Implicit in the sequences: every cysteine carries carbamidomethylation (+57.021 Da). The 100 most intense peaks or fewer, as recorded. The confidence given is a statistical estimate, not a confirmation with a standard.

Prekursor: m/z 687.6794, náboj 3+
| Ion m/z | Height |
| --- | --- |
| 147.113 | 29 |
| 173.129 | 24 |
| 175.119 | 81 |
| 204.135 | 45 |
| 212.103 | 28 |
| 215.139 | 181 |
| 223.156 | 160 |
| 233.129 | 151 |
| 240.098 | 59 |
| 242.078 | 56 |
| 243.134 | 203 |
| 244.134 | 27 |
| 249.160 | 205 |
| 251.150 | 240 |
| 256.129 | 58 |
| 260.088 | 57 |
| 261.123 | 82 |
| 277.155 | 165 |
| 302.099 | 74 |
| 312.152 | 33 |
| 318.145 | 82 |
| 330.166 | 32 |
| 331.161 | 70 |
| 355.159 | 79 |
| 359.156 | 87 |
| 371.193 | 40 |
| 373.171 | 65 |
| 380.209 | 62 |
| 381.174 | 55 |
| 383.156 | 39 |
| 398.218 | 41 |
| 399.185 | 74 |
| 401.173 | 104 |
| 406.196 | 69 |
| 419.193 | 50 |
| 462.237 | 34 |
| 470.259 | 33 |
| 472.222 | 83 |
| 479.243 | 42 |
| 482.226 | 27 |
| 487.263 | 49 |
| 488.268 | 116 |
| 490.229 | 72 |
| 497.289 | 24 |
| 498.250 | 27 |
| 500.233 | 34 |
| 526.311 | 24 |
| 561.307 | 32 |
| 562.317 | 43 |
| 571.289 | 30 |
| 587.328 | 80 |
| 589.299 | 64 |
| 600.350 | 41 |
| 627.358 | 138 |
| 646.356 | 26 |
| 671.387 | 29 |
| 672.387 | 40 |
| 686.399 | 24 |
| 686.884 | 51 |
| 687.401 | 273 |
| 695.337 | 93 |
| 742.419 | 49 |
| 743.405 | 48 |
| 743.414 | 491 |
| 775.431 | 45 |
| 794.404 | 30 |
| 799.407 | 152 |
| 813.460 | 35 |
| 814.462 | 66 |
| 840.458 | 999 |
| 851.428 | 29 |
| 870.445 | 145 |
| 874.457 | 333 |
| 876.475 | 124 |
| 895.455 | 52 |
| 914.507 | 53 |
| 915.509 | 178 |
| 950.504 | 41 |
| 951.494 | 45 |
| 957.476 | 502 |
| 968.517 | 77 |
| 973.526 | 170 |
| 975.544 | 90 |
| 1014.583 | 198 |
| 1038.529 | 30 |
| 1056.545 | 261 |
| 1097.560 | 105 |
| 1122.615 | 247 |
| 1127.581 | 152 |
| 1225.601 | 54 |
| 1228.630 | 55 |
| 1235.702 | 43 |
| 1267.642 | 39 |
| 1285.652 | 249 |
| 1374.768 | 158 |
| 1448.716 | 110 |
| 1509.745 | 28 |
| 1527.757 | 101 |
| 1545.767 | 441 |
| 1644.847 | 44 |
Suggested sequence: LESSVPYGTAVSAGDTHTLR (near certain, 99%)
Modifications: none | Molecular formula: C88H141N25O32 | Calculated monoisotopic mass: 2060.0174 Da | Precursor mass error: -0.5 ppm | Intensity explained: 32% | Observed mass: 2060.016 Da | Order not shown by the fragments: L1-E2, G14-D15, H17-L19
Matched peaks: y9 = 957.48, y15 = 1545.77, y10 = 1056.55, y13 = 1285.65, b2 = 243.13, a2 = 215.14, y11 = 1127.58, y7 = 799.41, y8 = 870.45, y5 = 627.36, y14 = 1448.72, y15-H2O = 1527.76, internal PYG = 318.15, y1 = 175.12, b4-H2O = 399.19, internal PYGTA = 490.23, internal PYGTAV = 589.30, y12 = 1228.63, internal PYGT = 419.19, y16 = 1644.85, y9²⁺ = 479.24, internal SSVP = 371.19, y13-H2O = 1267.64, b3-H2O = 312.15, b3 = 330.17, y10-H2O = 1038.53, y4 = 526.31

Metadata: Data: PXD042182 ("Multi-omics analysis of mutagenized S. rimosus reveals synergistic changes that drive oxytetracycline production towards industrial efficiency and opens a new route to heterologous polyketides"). Sampled organism(s): Streptomyces rimosus subsp. rimosus. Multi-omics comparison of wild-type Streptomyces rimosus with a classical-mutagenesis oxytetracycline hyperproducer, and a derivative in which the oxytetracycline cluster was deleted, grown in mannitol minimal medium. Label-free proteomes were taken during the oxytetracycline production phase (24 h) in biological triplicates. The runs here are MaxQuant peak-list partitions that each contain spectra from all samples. Sample details: material: cells. Proteins were subjected to digestion with trypsin. Acquired on Q Exactive HF. Note that fragments of known charge are reported as if singly charged.